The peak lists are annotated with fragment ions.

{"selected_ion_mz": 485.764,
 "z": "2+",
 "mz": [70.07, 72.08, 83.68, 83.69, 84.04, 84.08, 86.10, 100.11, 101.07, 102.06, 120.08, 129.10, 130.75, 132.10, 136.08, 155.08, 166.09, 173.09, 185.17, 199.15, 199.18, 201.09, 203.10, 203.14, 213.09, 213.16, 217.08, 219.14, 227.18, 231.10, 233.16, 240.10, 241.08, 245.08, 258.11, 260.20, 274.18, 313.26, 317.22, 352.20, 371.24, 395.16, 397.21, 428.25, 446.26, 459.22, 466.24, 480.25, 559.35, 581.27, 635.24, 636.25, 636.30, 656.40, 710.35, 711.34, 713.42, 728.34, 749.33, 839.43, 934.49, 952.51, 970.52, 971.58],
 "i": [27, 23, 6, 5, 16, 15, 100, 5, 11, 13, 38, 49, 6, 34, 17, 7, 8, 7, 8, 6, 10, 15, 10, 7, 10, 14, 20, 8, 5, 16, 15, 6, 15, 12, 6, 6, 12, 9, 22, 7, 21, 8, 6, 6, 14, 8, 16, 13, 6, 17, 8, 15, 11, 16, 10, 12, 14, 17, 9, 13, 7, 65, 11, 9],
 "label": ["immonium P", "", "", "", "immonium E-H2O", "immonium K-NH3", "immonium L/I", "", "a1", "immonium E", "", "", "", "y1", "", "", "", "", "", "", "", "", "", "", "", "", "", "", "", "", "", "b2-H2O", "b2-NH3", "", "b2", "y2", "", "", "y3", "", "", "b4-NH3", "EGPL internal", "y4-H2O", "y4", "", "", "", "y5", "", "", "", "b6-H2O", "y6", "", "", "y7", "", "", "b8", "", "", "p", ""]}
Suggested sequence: QEGPLEGKI, 99%
Mods: none | Chemical formula: C42H71N11O15 | Theoretical neutral mass: 969.5131 Da | Bond coverage: 7 of 8 | Organism: Homo sapiens | Residues whose order the peaks leave open: Q1-E2

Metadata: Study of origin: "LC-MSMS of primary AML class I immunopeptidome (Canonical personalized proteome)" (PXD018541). The sample derives from Homo sapiens. Conditions of this sample: material: xenograft tumor from NSG mouse; clinical group: acute myeloid leukemia; extract: MHC class I peptides. Digestion enzyme: none used. Acquisition was done on Q Exactive HF.